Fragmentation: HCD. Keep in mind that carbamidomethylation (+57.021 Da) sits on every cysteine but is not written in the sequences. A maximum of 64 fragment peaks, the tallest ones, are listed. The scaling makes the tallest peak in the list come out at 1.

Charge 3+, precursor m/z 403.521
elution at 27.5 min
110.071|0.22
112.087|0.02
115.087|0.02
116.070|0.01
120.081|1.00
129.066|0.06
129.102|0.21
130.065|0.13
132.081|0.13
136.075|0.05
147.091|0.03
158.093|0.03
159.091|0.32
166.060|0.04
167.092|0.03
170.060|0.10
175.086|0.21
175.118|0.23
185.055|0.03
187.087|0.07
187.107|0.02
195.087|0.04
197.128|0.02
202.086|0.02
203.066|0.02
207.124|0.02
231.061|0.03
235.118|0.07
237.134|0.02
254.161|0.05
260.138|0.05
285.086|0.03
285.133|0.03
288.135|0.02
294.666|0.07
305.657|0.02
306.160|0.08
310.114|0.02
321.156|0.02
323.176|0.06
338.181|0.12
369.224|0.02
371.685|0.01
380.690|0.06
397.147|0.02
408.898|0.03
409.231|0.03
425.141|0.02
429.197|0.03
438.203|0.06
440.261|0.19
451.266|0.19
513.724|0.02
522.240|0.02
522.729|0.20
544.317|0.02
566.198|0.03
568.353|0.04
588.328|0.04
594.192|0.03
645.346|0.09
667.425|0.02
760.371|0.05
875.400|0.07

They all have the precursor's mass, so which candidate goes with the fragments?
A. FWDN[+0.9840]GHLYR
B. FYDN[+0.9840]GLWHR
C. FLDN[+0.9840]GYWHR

A (FWDN[+0.9840]GHLYR). Matched b and y ions: 11 for A, 1 for B and 1 for C.

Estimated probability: 99%
What each peak is:
mz,ion
175.12,y_1+
338.18,y_2+
451.27,y_3+
588.33,y_4+
294.67,y_4++
645.35,y_5+
323.18,y_5++
760.37,y_6+
380.69,y_6++
875.40,y_7+
438.20,y_7++
158.09,y_1-NH3+
321.16,y_2-NH3+
429.20,y_7-H2O++
522.24,y_8-H2O++
522.73,y_8-NH3++
306.16,a_2+
167.09,int GH-CO
195.09,int GH
203.07,int DN[+0.9840]-CO
231.06,int DN[+0.9840]
310.11,int N[+0.9840]GH
425.14,int DN[+0.9840]GH
110.07,immonium H
112.09,immonium R-NH3
120.08,immonium F
136.08,immonium Y
159.09,immonium W